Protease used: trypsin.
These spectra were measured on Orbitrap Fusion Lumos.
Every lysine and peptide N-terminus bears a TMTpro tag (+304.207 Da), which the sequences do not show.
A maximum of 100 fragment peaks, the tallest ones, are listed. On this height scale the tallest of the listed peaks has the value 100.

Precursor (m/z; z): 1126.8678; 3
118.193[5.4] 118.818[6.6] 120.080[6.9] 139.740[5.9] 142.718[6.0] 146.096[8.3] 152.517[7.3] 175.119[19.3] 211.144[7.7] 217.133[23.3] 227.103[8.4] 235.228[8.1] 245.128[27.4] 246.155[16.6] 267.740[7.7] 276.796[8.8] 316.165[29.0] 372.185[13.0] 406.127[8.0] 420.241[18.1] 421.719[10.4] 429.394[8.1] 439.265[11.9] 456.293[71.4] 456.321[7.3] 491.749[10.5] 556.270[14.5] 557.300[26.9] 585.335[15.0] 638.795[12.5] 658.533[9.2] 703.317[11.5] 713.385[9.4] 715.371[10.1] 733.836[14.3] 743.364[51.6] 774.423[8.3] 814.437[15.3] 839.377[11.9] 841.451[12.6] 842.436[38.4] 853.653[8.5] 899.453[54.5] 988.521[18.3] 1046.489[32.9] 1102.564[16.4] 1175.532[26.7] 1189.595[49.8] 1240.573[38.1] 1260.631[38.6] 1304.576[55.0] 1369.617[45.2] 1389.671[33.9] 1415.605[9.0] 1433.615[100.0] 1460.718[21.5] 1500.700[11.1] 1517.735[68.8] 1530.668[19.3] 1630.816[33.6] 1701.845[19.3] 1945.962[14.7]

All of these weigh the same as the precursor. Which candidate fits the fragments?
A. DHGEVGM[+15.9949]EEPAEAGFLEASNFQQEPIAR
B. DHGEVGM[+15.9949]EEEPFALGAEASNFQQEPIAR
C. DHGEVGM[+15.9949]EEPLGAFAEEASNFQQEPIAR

Result: B, DHGEVGM[+15.9949]EEEPFALGAEASNFQQEPIAR. The counts of b and y ions that match are 22 for A, 29 for B and 22 for C.

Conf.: confident
Fragment annotation:
y1	175.119
y2	246.155
y4	456.293
y5	585.335
y7	841.451
y8	988.521
y9	1102.564
y10	1189.595
y11	1260.631
y12	1389.671
y13	1460.718
y14	1517.735
y15	1630.816
y16	1701.845
y18	1945.962
y22++	1240.573
b1	420.241
b2	557.300
b4	743.364
b4++	372.185
b5	842.436
b5++	421.719
b6	899.453
b7	1046.489
b8	1175.532
b9	1304.576
b10	1433.615
b11	1530.668
b12++	839.377
y4-NH3	439.265
y14-NH3	1500.700
b10-CH4SO	1369.617
b10-H2O	1415.605
a4	715.371
a5	814.437
internal PI	211.144
internal PF-CO	217.133
internal EP	227.103
internal PF	245.128
internal PFA	316.165
internal M[+15.9949]EE	406.127
imm(F)	120.080